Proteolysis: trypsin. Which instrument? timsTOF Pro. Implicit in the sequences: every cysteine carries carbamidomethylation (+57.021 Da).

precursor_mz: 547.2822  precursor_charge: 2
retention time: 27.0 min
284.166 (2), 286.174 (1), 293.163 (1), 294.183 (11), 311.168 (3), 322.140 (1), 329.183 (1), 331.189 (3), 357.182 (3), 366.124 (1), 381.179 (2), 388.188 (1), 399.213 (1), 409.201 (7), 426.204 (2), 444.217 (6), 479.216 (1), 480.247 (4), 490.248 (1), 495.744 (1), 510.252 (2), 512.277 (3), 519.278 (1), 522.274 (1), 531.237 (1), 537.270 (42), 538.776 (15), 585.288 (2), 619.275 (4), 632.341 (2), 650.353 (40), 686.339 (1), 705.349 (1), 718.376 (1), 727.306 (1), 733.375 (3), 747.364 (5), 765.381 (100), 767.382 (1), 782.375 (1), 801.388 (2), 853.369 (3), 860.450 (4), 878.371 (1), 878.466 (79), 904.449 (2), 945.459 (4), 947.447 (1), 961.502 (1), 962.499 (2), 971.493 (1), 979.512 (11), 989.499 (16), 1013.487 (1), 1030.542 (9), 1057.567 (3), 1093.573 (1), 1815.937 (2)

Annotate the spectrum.
y7 (765.381), y8 (878.466), y5 (537.270), y6 (650.353), y2 (294.183), y9 (979.512), y7-18 (747.364), y4 (480.247), y8-18 (860.450), b4-18 (426.204), y6-18 (632.341), b8-18 (782.375), b3 (329.183), b9 (947.447), y9-18 (961.502)

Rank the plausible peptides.
NTLDLGADFK - 99%

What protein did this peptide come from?
Lipid-binding serum glycoprotein N-terminal domain-containing protein (L914_04475, W2HC04), residues 110 to 119; number of other genes with the same peptide: 1.